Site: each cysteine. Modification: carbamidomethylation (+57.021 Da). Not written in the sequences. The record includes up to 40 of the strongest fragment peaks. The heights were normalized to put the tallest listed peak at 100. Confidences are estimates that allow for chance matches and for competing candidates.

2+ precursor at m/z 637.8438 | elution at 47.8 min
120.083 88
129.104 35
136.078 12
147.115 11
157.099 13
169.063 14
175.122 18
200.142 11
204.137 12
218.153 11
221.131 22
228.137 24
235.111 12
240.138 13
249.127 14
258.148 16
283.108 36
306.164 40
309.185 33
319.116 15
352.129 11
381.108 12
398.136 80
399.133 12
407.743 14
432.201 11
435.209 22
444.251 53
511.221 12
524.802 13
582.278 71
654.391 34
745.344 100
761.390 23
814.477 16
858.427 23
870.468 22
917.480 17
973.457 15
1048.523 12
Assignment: GVTFTDPIPEAK (99%)
Monoisotopic mass: 1273.6554 Da
Bond coverage: 7 of 11
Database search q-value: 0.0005
Observed mass: 1273.673 Da
Assignments:
120.083: imm. F
129.104: a2
147.115: y1
157.099: b2
200.142: y2-18
218.153: y2
240.138: b3-18
258.148: b3
444.251: y4
654.391: y6
870.468: y8
Likely co-fragmented peptide: EGNDLYFEMR, 2+, precursor 637.29. Ions: y1 175.122, y2 306.164, y3 435.209, y4 582.278, y5 745.344, y6 858.427, y7 973.457

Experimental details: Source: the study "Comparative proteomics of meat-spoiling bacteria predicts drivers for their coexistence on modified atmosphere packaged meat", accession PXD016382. Sample details: material: bacterial cells; medium: meat simulation medium; time: exponential growth phase. Peptides were generated by digestion with trypsin. Note that the data were acquired on Q Exactive HF-X with HCD fragmentation.